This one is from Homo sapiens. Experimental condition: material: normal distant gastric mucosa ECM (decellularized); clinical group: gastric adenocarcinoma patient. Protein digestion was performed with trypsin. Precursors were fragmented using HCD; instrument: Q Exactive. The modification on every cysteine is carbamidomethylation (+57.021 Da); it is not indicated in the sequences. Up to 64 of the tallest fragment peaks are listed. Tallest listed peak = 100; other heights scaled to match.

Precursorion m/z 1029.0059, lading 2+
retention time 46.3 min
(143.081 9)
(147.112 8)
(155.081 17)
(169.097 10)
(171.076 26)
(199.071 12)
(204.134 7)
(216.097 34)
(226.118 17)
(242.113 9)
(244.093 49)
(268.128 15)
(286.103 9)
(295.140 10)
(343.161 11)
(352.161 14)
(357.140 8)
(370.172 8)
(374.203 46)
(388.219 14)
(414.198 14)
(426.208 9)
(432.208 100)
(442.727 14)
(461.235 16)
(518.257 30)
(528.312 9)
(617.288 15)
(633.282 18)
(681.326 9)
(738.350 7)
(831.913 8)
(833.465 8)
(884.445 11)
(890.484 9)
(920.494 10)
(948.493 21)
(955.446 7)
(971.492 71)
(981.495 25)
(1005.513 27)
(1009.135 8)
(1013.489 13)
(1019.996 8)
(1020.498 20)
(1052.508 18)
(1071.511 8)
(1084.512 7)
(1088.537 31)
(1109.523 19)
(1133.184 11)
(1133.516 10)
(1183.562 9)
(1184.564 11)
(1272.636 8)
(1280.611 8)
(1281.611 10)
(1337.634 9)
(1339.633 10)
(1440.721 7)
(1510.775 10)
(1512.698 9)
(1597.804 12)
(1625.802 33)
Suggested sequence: DGPRGPTGPIGPP[Oxidation]GPAGQP[Oxidation]GDK, 0.70
Peak annotations:
(143.081 9) unassigned
(147.112 8) y1
(155.081 17) unassigned
(169.097 10) unassigned
(171.076 26) unassigned
(199.071 12) unassigned
(204.134 7) unassigned
(216.097 34) unassigned
(226.118 17) internal GPA
(242.113 9) a3
(244.093 49) unassigned
(268.128 15) internal GPP[Oxidation]
(286.103 9) internal P[Oxidation]GD
(295.140 10) unassigned
(343.161 11) unassigned
(352.161 14) unassigned
(357.140 8) unassigned
(370.172 8) internal AGQP[Oxidation]
(374.203 46) unassigned
(388.219 14) unassigned
(414.198 14) y4-H2O
(426.208 9) b4
(432.208 100) y4
(442.727 14) unassigned
(461.235 16) unassigned
(518.257 30) unassigned
(528.312 9) unassigned
(617.288 15) y6
(633.282 18) unassigned
(681.326 9) b7
(738.350 7) b8
(831.913 8) unassigned
(833.465 8) unassigned
(884.445 11) unassigned
(890.484 9) unassigned
(920.494 10) a10
(948.493 21) b10
(955.446 7) y10
(971.492 71) y21^2
(981.495 25) unassigned
(1005.513 27) b11
(1009.135 8) unassigned
(1013.489 13) unassigned
(1019.996 8) precursor-H2O^2
(1020.498 20) precursor-NH3^2
(1052.508 18) y11
(1071.511 8) unassigned
(1084.512 7) unassigned
(1088.537 31) unassigned
(1109.523 19) y12
(1133.184 11) unassigned
(1133.516 10) unassigned
(1183.562 9) unassigned
(1184.564 11) unassigned
(1272.636 8) b14
(1280.611 8) unassigned
(1281.611 10) unassigned
(1337.634 9) unassigned
(1339.633 10) unassigned
(1440.721 7) b16
(1510.775 10) unassigned
(1512.698 9) unassigned
(1597.804 12) a18
(1625.802 33) b18